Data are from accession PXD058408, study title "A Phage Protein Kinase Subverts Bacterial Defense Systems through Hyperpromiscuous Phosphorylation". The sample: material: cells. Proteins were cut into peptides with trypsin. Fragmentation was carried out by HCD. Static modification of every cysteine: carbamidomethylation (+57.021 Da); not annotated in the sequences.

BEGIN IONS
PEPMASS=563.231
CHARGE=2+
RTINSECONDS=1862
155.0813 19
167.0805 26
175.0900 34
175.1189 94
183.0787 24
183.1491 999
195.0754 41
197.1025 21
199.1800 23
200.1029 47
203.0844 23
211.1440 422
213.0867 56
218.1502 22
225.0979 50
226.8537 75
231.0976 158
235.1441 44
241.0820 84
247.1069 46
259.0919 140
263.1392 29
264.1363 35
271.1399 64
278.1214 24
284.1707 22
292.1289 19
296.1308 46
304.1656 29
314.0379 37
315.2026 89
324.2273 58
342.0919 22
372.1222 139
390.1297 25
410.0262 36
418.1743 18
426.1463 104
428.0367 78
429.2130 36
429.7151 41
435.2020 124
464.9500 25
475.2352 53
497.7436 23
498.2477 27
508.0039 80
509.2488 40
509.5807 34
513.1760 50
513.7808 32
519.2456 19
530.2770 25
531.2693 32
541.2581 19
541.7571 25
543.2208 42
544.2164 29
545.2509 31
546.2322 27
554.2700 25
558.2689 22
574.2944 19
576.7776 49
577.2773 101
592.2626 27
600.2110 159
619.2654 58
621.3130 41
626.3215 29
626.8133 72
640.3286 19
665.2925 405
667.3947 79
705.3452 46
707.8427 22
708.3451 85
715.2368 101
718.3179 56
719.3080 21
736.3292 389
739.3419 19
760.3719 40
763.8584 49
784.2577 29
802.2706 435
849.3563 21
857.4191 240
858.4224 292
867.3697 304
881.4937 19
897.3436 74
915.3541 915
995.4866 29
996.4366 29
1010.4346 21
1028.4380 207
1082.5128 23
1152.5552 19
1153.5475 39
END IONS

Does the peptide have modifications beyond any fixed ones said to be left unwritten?
The answer is no.

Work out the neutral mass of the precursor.
First m/z − 1.00728, then × 2: 1124.447 Da.

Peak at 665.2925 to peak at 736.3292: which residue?
Difference 71.0367, in line with alanine (A) (residue mass 71.0371).

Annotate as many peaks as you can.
[(175.1189, "y1 +R"), (435.2020, "y3 +ME"), (665.2925, "y5 +TE"), (736.3292, "y6 +A"), (867.3697, "y7 +M"), (259.0919, "b2 +EE"), (390.1297, "b3 +M"), (418.1743, "y3-NH3"), (546.2322, "y4-H2O"), (718.3179, "y6-H2O"), (719.3080, "y6-NH3"), (849.3563, "y7-H2O"), (241.0820, "b2-H2O"), (372.1222, "b3-H2O"), (231.0976, "a2")]

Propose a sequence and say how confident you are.
EEMATEMER
Chance of being right: 99%

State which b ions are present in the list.
b2 and b3.

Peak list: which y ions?
y1, y3, y5, y6 and y7.

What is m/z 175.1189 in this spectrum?
The m/z 175.1189 peak is y1, meaning the last residue (R), charge 1+.

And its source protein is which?
Cysteine desulfurase IscS (iscS, P0A6B9), residues 261 to 269.